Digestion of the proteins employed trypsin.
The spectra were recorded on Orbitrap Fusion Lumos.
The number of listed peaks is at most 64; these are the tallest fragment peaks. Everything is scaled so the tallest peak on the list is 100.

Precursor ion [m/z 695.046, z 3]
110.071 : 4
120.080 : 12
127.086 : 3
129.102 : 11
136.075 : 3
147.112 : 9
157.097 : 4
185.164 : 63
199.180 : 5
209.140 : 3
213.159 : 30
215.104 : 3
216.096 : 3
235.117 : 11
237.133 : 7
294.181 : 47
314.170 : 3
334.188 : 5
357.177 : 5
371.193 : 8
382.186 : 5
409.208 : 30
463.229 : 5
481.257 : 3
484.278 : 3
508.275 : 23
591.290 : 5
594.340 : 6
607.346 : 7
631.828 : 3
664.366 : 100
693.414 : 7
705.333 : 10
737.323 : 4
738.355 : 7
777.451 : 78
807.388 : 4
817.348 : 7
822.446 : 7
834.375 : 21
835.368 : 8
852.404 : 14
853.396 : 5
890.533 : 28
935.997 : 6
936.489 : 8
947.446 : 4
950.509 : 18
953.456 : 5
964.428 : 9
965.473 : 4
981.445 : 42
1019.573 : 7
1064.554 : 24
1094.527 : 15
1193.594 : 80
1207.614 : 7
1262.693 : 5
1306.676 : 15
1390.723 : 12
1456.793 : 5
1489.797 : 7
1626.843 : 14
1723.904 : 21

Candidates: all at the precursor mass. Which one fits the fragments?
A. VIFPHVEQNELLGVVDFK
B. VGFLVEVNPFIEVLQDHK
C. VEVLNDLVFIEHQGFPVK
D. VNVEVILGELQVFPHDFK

Option A. Matches (b and y ions) = 22 for A, 2 for B, 1 for C and 3 for D.

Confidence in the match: very high
Peak assignments: 110.071 (imm H); 120.080 (imm F); 129.102 (y1-H2O); 147.112 (y1); 157.097 (internal-GV); 185.164 (a2); 209.140 (internal-HV-CO); 213.159 (b2); 215.104 (internal-VD); 235.117 (internal-PH); 237.133 (internal-HV); 294.181 (y2); 314.170 (internal-VVD); 334.188 (internal-PHV); 357.177 (internal-VEQ); 371.193 (internal-GVVD); 382.186 (internal-FPH); 409.208 (y3); 463.229 (internal-PHVE); 481.257 (internal-FPHV); 508.275 (y4); 591.290 (internal-PHVEQ); 594.340 (b5); 607.346 (y5); 664.366 (y6); 693.414 (b6); 705.333 (internal-PHVEQN); 777.451 (y7); 822.446 (b7); 890.533 (y8); 935.997 (y16++); 950.509 (b8); 1019.573 (y9); 1064.554 (b9); 1193.594 (b10); 1306.676 (b11); 1390.723 (y12); 1489.797 (y13); 1626.843 (y14); 1723.904 (y15)